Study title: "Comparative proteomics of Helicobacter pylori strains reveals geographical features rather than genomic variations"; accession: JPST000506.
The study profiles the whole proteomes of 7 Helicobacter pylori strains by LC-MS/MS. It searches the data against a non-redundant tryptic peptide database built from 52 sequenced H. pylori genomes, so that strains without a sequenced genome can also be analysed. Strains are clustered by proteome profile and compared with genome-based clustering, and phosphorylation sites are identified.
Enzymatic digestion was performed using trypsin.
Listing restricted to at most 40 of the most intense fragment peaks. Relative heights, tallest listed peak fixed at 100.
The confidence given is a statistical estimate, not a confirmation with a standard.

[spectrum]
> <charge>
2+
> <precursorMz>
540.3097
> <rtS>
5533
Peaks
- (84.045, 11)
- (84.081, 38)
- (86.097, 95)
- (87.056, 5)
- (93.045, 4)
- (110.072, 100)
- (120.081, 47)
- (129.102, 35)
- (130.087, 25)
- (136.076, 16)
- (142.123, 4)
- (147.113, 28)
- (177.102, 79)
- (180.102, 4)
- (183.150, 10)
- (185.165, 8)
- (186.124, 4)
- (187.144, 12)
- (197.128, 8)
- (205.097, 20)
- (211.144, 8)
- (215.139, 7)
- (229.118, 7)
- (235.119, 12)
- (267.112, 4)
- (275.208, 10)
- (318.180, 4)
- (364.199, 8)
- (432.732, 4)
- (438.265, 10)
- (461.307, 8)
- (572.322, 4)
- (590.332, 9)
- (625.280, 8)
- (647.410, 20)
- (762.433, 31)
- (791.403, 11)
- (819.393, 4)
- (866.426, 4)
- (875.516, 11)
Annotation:
147.113	y1 +K
275.208	y2 +K
461.307	y4 +SV
647.410	y6 +SV
762.433	y7 +D
875.516	y8 +L
438.265	y8 2+
205.097	b2 +GF
318.180	b3 +L
129.102	y1-H2O
130.087	y1-NH3
177.102	a2
229.118	int LD
84.081	Imm-K-NH3
86.097	Imm-L/I
120.081	Imm-F
Possible identities:
- GFLDSVSVKK 99%
PTMs: none | Molecular formula: C49H82N12O15 | Precursor error: +2.4 ppm | Intensity explained: 64% | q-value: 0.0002 | Precursor neutral mass: 1078.605 Da | Stretches of unproven order: G1-F2, S5-V6, S7-V8